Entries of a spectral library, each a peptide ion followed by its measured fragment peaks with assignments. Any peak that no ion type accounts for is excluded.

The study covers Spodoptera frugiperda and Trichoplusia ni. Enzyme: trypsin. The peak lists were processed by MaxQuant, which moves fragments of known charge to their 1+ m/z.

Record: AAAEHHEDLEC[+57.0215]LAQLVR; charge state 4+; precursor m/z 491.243
(133.043;178) (Imm-C(cam))
(143.082;55) (b2)
(158.093;14) (y1-NH3)
(175.119;134) (y1)
(186.123;71) (a3)
(200.103;23) (AQ internal)
(214.119;88) (b3)
(257.160;14) (y2-NH3)
(274.187;76) (y2)
(290.081;19) (EC[+57.0215] internal)
(387.272;295) (y3)
(474.205;75) (EC[+57.0215]LA internal)
(497.323;53) (y4-H2O)
(498.302;142) (y4-NH3)
(515.331;765) (y4)
(543.237;18) (b10-H2O++)
(569.341;27) (y5-NH3)
(586.368;398) (y5)
(617.284;23) (b6)
(623.257;22) (b11-H2O++)
(699.453;23) (y6)
(861.349;404) (b8)
(974.436;344) (b9)
(1103.478;999) (b10)
(1235.514;148) (a11)
(1263.504;529) (b11)
Match confidence: 0.99